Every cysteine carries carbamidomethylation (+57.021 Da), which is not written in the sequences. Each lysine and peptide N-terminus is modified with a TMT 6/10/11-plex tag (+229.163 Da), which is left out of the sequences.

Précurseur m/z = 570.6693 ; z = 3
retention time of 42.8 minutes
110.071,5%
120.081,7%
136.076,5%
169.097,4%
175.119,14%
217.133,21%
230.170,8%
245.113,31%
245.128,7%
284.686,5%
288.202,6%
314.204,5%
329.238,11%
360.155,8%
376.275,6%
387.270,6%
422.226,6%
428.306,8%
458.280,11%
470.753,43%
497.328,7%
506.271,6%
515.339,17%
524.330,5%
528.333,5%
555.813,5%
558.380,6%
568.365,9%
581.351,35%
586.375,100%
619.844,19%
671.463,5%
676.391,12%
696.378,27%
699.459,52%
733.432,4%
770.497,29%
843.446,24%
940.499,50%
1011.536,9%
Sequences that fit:
1) VVSAIAPFDGHVLR - almost certain, 99%
PTMs: only the fixed ones
Precursor error: +2.0 ppm
Explained intensity: 83%
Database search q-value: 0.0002
Source protein: HlyD family efflux transporter periplasmic adaptor subunit (DQK91_13225, A0A6P1ZES9)
Position in protein: 250-263
Protein's organism: Oceanidesulfovibrio marinus
Measured neutral mass: 1708.986 Da
Order not shown by the fragments: none
Ions assigned:
y1	175.119
y2	288.202
y3	387.270
y4	524.330
y5	581.351
y6	696.378
y7	843.446
y7++	422.226
y8	940.499
y8++	470.753
y9	1011.536
y9++	506.271
b1	329.238
b2	428.306
b3	515.339
b4	586.375
b5	699.459
b6	770.497
b3-H2O	497.328
b4-H2O	568.365
a4	558.380
a5	671.463
internal-AP	169.097
internal-PF-CO	217.133
internal-PF	245.128
internal-PFD	360.155
immonium H	110.071
immonium F	120.081
cleaved tag	230.170

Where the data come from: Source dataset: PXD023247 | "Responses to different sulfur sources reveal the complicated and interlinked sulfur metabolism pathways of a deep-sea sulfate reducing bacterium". The sample is from Oceanidesulfovibrio marinus. Sample conditions: run type: fraction series; strain: CS1; material: cells. Proteins were digested with trypsin. Spectra were recorded on Q Exactive Plus using HCD fragmentation.